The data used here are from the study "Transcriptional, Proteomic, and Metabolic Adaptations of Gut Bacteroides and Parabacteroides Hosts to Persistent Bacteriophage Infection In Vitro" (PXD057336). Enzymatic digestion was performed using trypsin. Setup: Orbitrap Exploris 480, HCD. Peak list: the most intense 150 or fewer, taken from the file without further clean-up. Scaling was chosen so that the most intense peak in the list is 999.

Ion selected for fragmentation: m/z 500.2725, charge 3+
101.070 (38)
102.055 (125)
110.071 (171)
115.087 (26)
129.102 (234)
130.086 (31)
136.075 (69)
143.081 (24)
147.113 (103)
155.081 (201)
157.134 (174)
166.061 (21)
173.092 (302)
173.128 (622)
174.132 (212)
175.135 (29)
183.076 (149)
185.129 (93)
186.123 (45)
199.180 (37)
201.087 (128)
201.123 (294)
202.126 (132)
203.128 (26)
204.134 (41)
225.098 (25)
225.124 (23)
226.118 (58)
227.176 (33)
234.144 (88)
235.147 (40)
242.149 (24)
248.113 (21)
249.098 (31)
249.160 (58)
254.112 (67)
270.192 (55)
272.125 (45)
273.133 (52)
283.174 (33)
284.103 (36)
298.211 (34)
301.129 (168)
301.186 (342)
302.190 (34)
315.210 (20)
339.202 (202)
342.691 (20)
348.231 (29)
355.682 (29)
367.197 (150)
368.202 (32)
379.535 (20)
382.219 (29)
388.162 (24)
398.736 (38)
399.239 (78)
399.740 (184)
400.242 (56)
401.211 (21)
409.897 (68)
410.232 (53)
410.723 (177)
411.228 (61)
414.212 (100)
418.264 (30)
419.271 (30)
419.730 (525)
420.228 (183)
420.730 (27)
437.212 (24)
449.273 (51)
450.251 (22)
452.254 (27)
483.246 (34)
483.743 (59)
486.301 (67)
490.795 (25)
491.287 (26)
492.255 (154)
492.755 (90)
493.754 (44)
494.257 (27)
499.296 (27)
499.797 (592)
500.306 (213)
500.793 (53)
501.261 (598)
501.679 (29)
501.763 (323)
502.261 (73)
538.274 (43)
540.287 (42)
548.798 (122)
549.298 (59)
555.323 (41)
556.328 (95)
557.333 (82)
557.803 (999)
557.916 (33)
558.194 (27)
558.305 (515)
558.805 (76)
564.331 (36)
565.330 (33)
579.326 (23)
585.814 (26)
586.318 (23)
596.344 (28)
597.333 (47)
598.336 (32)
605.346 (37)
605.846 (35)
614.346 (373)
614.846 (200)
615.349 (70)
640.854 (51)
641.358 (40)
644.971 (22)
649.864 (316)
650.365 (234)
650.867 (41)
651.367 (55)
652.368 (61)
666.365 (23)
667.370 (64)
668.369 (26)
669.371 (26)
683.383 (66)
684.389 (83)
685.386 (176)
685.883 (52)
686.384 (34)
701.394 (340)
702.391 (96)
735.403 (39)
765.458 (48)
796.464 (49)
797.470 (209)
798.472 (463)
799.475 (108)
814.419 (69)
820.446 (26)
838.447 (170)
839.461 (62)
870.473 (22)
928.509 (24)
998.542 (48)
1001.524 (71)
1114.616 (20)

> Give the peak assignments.
147.113 = y1; 204.134 = y2; 301.186 = y3; 486.301 = y5; 701.394 = y7; 838.447 = y8; 419.730 = y8²⁺; 1001.524 = y9; 557.803 = y10²⁺; 614.346 = y11²⁺; 409.897 = y11³⁺; 649.864 = y12²⁺; 685.386 = y13²⁺; 201.087 = b2; 272.125 = b3; 129.102 = y1-H2O; 130.086 = y1-NH3; 186.123 = y2-H2O; 283.174 = y3-H2O; 597.333 = y6-NH3; 683.383 = y7-H2O; 342.691 = y7-NH3²⁺; 820.446 = y8-H2O; 410.723 = y8-H2O²⁺; 492.255 = y9-H2O²⁺; 548.798 = y10-H2O²⁺; 605.346 = y11-H2O²⁺; 640.854 = y12-H2O²⁺; 183.076 = b2-H2O; 254.112 = b3-H2O; 367.197 = b4-H2O; 102.055 = a1; 173.092 = a2; 115.087 = internal-AA-CO; 143.081 = internal-AA; 155.081 = internal-PG; 157.134 = internal-AL-CO; 185.129 = internal-AL; 199.180 = internal-LL-CO; 225.098 = internal-HS; 227.176 = internal-LL; 273.133 = internal-YH-CO; 298.211 = internal-ALL; 301.129 = internal-YH; 388.162 = internal-YHS; 414.212 = internal-LYH; 101.070 = imm. Q; 110.071 = imm. H; 136.075 = imm. Y; 302.190 = y3 isotope; 368.202 = b4-H2O isotope; 410.232 = y11³⁺ isotope; 411.228 = y8-H2O²⁺ isotope; 420.228 = y8²⁺ isotope; 420.730 = y8²⁺ 2nd isotope; 492.755 = y9-H2O²⁺ isotope; 549.298 = y10-H2O²⁺ isotope; 558.305 = y10²⁺ isotope; 558.805 = y10²⁺ 2nd isotope; 598.336 = y6-NH3 isotope; 605.846 = y11-H2O²⁺ isotope; 614.846 = y11²⁺ isotope; 615.349 = y11²⁺ 2nd isotope; 641.358 = y12-H2O²⁺ isotope; 685.883 = y13²⁺ isotope; 686.384 = y13²⁺ 2nd isotope; 702.391 = y7 isotope

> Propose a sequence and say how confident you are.
EAALLYHSQGKPGK (99%)
Likely interfering peptide: TVLQHAISK [z=2] - 201.123 = b2; 234.144 = y2; 418.264 = y4; 555.323 = y5; 579.326 = b5; 650.365 = b6; 796.464 = y7